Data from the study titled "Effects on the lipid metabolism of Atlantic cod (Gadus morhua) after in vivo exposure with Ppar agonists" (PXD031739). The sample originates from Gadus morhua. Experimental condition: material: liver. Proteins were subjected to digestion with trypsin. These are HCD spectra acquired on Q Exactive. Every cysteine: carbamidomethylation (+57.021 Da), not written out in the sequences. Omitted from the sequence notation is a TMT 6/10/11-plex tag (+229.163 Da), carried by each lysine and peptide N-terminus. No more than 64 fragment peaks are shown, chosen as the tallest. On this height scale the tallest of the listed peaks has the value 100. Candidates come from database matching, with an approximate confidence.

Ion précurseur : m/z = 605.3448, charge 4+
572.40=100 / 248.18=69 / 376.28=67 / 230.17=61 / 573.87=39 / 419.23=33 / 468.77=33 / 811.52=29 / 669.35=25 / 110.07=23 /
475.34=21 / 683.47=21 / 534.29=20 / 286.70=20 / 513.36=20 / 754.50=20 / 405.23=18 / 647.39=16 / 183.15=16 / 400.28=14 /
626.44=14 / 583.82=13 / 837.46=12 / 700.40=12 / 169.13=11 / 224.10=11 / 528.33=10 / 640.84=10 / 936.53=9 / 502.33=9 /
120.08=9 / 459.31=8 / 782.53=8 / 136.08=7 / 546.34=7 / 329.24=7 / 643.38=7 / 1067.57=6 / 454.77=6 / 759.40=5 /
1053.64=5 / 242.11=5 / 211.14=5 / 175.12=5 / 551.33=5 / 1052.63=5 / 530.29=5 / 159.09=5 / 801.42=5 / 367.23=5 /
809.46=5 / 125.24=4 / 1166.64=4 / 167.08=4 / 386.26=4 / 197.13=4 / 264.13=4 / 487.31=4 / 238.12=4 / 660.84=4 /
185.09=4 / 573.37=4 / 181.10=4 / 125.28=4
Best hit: HYLGHVMVNGPTTPLPVK
How sure: 0.90
PTMs: only the fixed ones
Elemental formula: C106[13C]8H182N26[15N]2O27S
Calculated mass: 2417.3659 Da
Precursor error: -6.5 ppm
Share of listed intensity explained: 58%
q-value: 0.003
From protein: Pyruvate carboxylase (pc, A0A8C5FNX4)
Protein positions: 547-564
Measured neutral mass: 2417.350 Da
Peptide ends: one end was not made by the enzyme
Annotation:
572.40=100 (y3) / 248.18=69 (none) / 376.28=67 (y1) / 230.17=61 (cleaved tag) / 573.87=39 (none) / 419.23=33 (b5²⁺) / 468.77=33 (b6²⁺) / 811.52=29 (none) / 669.35=25 (b10²⁺) / 110.07=23 (immonium H) /
475.34=21 (y2) / 683.47=21 (none) / 534.29=20 (b7²⁺) / 286.70=20 (y3²⁺) / 513.36=20 (none) / 754.50=20 (none) / 405.23=18 (none) / 647.39=16 (none) / 183.15=16 (internal PL-CO) / 400.28=14 (none) /
626.44=14 (none) / 583.82=13 (b8²⁺) / 837.46=12 (b5) / 700.40=12 (b4) / 169.13=11 (internal PV-CO) / 224.10=11 (none) / 528.33=10 (none) / 640.84=10 (b9²⁺) / 936.53=9 (b6) / 502.33=9 (none) /
120.08=9 (none) / 459.31=8 (none) / 782.53=8 (y5) / 136.08=7 (immonium Y) / 546.34=7 (none) / 329.24=7 (none) / 643.38=7 (b3) / 1067.57=6 (b7) / 454.77=6 (none) / 759.40=5 (b12-H2O²⁺) /
1053.64=5 (none) / 242.11=5 (none) / 211.14=5 (internal PL) / 175.12=5 (none) / 551.33=5 (none) / 1052.63=5 (none) / 530.29=5 (b2) / 159.09=5 (none) / 801.42=5 (none) / 367.23=5 (b1) /
809.46=5 (a5) / 125.24=4 (none) / 1166.64=4 (b8) / 167.08=4 (none) / 386.26=4 (none) / 197.13=4 (internal PV) / 264.13=4 (none) / 487.31=4 (none) / 238.12=4 (none) / 660.84=4 (b10-NH3²⁺) /
185.09=4 (none) / 573.37=4 (none) / 181.10=4 (none) / 125.28=4 (none)